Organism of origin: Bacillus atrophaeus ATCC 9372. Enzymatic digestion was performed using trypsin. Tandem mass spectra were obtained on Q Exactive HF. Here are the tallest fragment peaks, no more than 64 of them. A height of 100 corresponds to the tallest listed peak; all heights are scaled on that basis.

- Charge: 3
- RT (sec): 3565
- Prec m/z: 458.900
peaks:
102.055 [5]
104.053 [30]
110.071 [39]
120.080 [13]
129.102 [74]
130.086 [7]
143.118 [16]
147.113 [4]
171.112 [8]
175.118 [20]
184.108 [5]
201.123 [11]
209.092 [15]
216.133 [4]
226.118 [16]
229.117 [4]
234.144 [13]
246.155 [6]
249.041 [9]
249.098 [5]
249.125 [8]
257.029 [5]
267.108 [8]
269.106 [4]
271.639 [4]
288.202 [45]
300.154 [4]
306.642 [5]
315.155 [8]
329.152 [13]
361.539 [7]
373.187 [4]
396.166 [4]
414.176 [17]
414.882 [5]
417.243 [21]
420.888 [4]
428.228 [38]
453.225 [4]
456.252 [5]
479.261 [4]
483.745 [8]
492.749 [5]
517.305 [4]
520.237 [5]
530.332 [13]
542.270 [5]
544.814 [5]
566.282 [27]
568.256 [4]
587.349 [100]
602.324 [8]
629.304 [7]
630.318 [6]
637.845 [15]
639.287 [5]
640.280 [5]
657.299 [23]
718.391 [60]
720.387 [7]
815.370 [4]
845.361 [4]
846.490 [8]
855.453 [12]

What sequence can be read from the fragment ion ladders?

Neutral precursor mass: 1373.678 Da, from m/z 458.900 at charge 3+.

y series, read from the C-terminus, starting from water plus a proton (19.018):
y1 175.118: +156.100 = R
y2 288.202: +113.084 = L/I
y3 417.243: +129.041 = E
y4 530.332: +113.089 = L/I
y5 587.349: +57.017 = G
y6 718.391: +131.042 = M
y7 855.453: +137.062 = H
Difference between MH+ and the last y ion: 519.23 = unidentified residues

b series, read from the N-terminus, beginning at a proton (1.007):
b? 520.237: +519.230 = unidentified residues
b? 657.299: +137.062 = H
b? 845.361: +188.062 = a gap that may be G + M, or S + T (this step gives no order)

Result: [519.230 Da]HMGLELR, incomplete where a mass is shown. L is written for L/I.

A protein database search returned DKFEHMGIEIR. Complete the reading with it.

DKFE accounts for the 519.230 gap (calc. 519.233).
The peptide's calculated mass is 1373.676 Da.

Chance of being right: 99%
Ions assigned: imm. E at 102.055; imm. M at 104.053; imm. H at 110.071; imm. F at 120.080; int(GI-CO) at 143.118; int(GI) at 171.112; y1 at 175.118; a2 at 216.133; b2-H2O at 226.118; int(EH-H2O) at 249.098; int(EH) at 267.108; int(HM) at 269.106; y2 at 288.202; int(GIE) at 300.154; b5²⁺ at 329.152; b3-H2O at 373.187; b7-H2O²⁺ at 414.176; y3 at 417.243; y7²⁺ at 428.228; p-NH3³⁺ at 453.225; y8-H2O²⁺ at 483.745; y8²⁺ at 492.749; b4 at 520.237; y4 at 530.332; int(KFEH) at 542.270; y9²⁺ at 566.282; y5 at 587.349; a5 at 629.304; b5-H2O at 639.287; b5 at 657.299; y6 at 718.391; b7 at 845.361; y7 at 855.453